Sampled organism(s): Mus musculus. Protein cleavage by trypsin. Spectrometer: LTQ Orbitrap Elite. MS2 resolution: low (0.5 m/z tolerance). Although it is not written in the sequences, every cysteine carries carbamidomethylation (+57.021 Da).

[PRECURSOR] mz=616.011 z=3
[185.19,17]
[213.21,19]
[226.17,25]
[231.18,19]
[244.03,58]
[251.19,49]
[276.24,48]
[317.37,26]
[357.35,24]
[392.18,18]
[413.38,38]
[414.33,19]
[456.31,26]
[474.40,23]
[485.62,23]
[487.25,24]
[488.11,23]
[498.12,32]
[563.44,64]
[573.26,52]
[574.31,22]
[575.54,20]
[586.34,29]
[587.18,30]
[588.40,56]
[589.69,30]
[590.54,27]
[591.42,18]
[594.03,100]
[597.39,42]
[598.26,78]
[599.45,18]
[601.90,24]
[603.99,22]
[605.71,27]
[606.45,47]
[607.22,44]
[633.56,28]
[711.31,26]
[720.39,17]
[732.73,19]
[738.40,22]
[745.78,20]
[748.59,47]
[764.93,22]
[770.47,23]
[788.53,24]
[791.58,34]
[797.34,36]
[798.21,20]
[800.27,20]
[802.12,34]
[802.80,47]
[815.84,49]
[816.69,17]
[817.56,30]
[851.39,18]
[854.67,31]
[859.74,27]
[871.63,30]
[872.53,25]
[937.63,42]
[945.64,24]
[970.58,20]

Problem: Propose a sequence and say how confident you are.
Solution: KIEHSFEVKEYVLPK - almost certain

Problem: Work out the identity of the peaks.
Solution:
  244.03 y2
  748.59 y6
  802.12 b13 2+
  871.63 b7
  859.74 y14 2+
  456.31 y4
  357.35 y3
  738.40 y12 2+
  970.58 b8
  745.78 b12 2+